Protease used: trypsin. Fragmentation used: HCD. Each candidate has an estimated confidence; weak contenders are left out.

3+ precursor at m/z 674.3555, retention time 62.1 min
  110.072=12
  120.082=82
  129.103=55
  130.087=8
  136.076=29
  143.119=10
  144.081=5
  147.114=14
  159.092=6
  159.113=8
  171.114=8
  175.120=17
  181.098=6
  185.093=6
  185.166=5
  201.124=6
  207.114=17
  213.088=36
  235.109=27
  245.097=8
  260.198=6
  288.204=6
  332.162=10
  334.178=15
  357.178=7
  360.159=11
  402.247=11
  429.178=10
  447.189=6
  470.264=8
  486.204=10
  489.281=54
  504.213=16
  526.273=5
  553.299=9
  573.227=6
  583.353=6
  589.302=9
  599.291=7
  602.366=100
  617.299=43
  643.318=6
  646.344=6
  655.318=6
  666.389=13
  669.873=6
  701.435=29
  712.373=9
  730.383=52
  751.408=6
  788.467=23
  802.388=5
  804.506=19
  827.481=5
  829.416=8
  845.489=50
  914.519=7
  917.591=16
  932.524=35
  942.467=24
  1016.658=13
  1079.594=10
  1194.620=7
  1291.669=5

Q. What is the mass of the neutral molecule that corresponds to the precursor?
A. 2020.045 Da, the result of (m/z minus 1.00728) times 3.

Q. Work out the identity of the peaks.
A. 120.082 imm. F; 175.120 y1; 181.098 b2-CH4SO; 185.093 internal PD-CO; 201.124 internal IS; 207.114 internal FS-CO; 213.088 internal PD; 235.109 internal FS; 245.097 b2; 288.204 y2; 357.178 internal PTSA; 360.159 internal PDF; 402.247 y3; 447.189 internal PDFS; 470.264 internal PTSAI; 486.204 b5-H2O; 489.281 y4; 504.213 b5; 553.299 b6-CH4SO; 583.353 internal PTSAIL; 589.302 y11-NH3++; 599.291 b6-H2O; 602.366 y5; 617.299 b6; 646.344 y12++; 666.389 b7-CH4SO; 701.435 y6; 712.373 b7-H2O; 730.383 b7; 788.467 y7; 827.481 y8-H2O; 845.489 y8; 914.519 y9-H2O; 932.524 y9; 942.467 b9; 1079.594 y10; 1194.620 y11; 1291.669 y12

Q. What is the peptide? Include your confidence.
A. M[Oxidation]PTSAILPDFSGSVISNIR 99%

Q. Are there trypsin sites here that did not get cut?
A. Count: 0.